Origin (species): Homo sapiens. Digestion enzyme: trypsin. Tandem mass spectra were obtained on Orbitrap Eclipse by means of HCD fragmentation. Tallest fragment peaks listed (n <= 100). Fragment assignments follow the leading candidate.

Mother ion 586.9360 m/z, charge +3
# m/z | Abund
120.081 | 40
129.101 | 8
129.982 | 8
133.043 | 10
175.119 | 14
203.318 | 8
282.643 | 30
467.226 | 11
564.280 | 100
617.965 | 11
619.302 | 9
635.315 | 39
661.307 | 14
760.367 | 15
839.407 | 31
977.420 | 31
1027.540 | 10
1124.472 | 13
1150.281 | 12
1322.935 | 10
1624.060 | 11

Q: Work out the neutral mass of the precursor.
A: M = (m/z − 1.00728) × 3 = 1757.786 Da.

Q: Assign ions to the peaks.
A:
mz,ion
564.280,y4+
120.081,imm F
635.315,y5+
839.407,y7+
977.420,b8+
282.643,y4++
760.367,b6+
175.119,y1+
467.226,y3+
133.043,imm C(cam)

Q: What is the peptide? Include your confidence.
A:
* DM[+15.9949]IREVC[+57.0215]GFAPYER, 99%

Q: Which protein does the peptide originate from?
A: Large ribosomal subunit protein eL36 (RPL36, Q9Y3U8), residues 42 to 55.

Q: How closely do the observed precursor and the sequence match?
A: -0.2 ppm, based on a calculated m/z of 586.9361.

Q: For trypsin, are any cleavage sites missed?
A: Yes: after R4 (1 in all).

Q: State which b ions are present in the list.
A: b6 and b8.